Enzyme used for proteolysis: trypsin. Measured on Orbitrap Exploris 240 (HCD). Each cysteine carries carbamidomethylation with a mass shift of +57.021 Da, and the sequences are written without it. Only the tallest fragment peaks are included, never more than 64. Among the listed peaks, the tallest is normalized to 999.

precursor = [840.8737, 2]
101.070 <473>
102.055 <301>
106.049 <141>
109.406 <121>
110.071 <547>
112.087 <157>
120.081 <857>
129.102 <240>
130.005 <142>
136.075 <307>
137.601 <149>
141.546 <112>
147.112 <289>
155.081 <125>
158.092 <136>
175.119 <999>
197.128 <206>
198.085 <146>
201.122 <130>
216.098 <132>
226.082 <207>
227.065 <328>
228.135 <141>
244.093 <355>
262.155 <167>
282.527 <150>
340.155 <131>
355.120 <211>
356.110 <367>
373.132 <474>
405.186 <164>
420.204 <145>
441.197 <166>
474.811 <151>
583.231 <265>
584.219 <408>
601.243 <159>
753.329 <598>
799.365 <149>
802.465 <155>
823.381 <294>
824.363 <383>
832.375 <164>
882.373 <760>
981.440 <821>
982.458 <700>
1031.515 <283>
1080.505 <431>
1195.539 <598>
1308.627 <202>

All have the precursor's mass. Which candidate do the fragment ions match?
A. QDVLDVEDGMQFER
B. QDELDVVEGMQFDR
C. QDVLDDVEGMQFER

The answer is B. Matched fragment ions of the b and y series: 3 for A, 10 for B and 2 for C.

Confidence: very likely, 90%
Ion assignments:
- a1, 101.070
- immonium E, 102.055
- immonium R-NH3, 112.087
- immonium F, 120.081
- y1-NH3, 158.092
- y1, 175.119
- a2, 216.098
- b2-H2O, 226.082
- b2-NH3, 227.065
- b2, 244.093
- b3-H2O, 355.120
- b3-NH3, 356.110
- b3, 373.132
- b5-H2O, 583.231
- b5-NH3, 584.219
- b5, 601.243
- y6, 753.329
- b7, 799.365
- parent-NH3++, 832.375
- y7, 882.373
- y8, 981.440
- y9, 1080.505
- y10, 1195.539
- y11, 1308.627